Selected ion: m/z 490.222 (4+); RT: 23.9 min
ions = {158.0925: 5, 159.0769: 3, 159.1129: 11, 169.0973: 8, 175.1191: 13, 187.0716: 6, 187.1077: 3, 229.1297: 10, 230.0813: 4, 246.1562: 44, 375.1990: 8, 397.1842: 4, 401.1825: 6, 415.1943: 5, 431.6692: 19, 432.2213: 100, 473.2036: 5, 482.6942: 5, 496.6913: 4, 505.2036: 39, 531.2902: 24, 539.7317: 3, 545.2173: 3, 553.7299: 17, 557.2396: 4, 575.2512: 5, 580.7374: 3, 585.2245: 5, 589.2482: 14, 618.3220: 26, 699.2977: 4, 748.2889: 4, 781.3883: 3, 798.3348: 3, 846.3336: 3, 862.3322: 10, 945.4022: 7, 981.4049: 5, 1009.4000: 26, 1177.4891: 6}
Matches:
* YM[Oxidation]HHYNFPAYSVGEAR (prob. 80%)
* YMH[Oxidation]HYNFPAYSVGEAR (prob. 10%)
* YMHH[Oxidation]YNFPAYSVGEAR (prob. 10%)
Species: Clostridioides difficile
Neutral mass: 1956.859 Da
Fragment matches (top candidate): 158.0925: y1-NH3; 159.0769: internal-GE-CO; 159.1129: internal-SV-CO; 169.0973: internal-PA; 175.1191: y1; 187.0716: internal-GE; 187.1077: internal-SV; 229.1297: y2-NH3; 246.1562: y2; 375.1990: y3; 415.1943: y4-NH3; 431.6692: b6^2; 432.2213: y4; 496.6913: b7-NH3^2; 505.2036: b7^2; 531.2902: y5; 545.2173: b8-NH3^2; 553.7299: b8^2; 580.7374: b9-NH3^2; 585.2245: b4; 589.2482: b9^2; 618.3220: y6; 748.2889: b5; 781.3883: y7; 798.3348: b6-CH4SO; 862.3322: b6; 945.4022: b7-CH4SO; 981.4049: a7; 1009.4000: b7; 1177.4891: b9

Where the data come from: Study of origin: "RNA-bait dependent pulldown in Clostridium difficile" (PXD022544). Species: Clostridioides difficile 630. Bait RNAs coupled to adaptor-biotin streptavidin Dynabeads M-270; lysate applied, washed, eluted with LDS sample buffer; LC-MS/MS on Orbitrap Fusion. The proteins underwent trypsin digestion. MS instrument: Orbitrap Fusion | fragmentation: HCD.